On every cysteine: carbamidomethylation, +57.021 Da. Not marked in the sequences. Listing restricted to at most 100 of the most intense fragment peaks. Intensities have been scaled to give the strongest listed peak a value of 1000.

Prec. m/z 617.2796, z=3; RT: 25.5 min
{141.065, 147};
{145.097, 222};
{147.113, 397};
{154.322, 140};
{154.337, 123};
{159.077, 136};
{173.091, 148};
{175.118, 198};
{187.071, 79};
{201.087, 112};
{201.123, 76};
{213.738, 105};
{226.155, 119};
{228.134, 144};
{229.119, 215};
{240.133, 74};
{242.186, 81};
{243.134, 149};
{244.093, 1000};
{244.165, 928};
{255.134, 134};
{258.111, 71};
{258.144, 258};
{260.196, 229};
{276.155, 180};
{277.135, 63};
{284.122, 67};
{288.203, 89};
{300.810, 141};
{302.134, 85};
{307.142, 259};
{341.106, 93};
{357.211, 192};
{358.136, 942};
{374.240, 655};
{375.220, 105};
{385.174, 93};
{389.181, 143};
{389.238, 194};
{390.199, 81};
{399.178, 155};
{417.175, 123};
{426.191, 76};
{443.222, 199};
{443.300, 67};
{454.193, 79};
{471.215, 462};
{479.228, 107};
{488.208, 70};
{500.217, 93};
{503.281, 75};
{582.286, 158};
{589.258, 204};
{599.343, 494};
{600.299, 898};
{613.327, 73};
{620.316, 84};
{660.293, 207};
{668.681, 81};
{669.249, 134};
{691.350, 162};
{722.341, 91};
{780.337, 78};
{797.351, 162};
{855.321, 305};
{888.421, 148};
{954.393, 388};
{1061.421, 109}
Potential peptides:
1) KGSGSNEHVVTCDTACK: fairly high
Elemental formula: C72H120N24O29S2; Calculated monoisotopic mass: 1848.8094 Da; Intensity explained: 14%; Species: Rattus norvegicus; Order taken from the database: K1-E7, T11-D13, T14-A15
Labelled peaks:
147.113 → y1
307.142 → y2
399.178 → b8^2
479.228 → y4
660.293 → b7
797.351 → b8
855.321 → y7
954.393 → y8

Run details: The analysed material came from Rattus norvegicus. Cleaved with trypsin. Spectra from Q Exactive, fragmentation method HCD.